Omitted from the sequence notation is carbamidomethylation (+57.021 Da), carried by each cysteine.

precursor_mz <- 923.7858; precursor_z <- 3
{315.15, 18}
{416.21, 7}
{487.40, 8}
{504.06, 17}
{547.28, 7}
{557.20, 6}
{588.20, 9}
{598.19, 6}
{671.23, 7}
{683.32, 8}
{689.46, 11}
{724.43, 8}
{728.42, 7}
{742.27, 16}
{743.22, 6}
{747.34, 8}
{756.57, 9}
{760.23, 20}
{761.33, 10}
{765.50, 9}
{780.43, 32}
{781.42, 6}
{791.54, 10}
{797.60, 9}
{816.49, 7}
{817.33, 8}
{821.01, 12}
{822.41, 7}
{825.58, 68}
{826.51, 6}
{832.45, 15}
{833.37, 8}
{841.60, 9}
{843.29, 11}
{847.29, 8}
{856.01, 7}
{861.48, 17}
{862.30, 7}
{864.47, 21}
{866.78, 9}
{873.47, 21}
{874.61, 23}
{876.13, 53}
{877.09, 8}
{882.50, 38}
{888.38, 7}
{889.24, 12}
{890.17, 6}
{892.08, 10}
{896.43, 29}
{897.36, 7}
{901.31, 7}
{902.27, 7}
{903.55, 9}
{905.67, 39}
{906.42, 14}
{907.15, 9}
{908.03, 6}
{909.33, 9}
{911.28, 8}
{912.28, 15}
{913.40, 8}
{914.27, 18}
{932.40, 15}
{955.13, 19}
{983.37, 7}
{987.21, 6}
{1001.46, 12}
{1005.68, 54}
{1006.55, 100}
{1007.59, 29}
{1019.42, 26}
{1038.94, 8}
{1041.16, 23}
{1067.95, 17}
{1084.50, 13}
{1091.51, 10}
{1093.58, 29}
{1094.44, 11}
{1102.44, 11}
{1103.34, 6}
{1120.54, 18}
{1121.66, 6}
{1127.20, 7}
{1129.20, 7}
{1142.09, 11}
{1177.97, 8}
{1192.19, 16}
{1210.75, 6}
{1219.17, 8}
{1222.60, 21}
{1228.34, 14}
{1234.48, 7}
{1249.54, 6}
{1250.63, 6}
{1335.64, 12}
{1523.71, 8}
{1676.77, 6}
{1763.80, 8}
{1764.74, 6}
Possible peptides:
1. TADSAAATATASTPSATAESPEPPVATPAK - 0.99
Modified residues: none
Formula: C116H189N31O47
Precursor mass error: +0.1 ppm
Explained intensity: 60%
Cleavages seen: 17 of 29
Interpreted peaks:
315.15  y3
416.21  y4
487.40  y5
547.28  y11++
588.20  b7
671.23  b8-H2O
683.32  y7
724.43  y15-H2O++
742.27  b9-H2O
743.22  b9-H2O isotope
760.23  b9
761.33  b9 isotope
765.50  b18-H2O++
780.43  y8
781.42  y8 isotope
816.49  y17-H2O++
825.58  y17++
843.29  b10-H2O
861.48  b10
862.30  b10 isotope
873.47  b20-H2O++
876.13  y18++
882.50  b20++
909.33  y9
932.40  b11
955.13  y20++
1001.46  b12-H2O
1005.68  y21++
1006.55  y10
1007.59  y10 isotope
1019.42  b12
1041.16  y22++
1091.51  y23++
1093.58  y11
1094.44  y11 isotope
1102.44  b13-H2O
1103.34  b13-H2O isotope
1120.54  b13
1121.66  b13 isotope
1127.20  y24++
1142.09  b25++
1219.17  b27-H2O++
1222.60  y12
1228.34  b27++
1676.77  b19
1763.80  b20
1764.74  b20 isotope

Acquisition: The enzyme used for digestion was trypsin. The fragments were produced by CID. Fragment masses are of low resolution, good to about 0.5 m/z.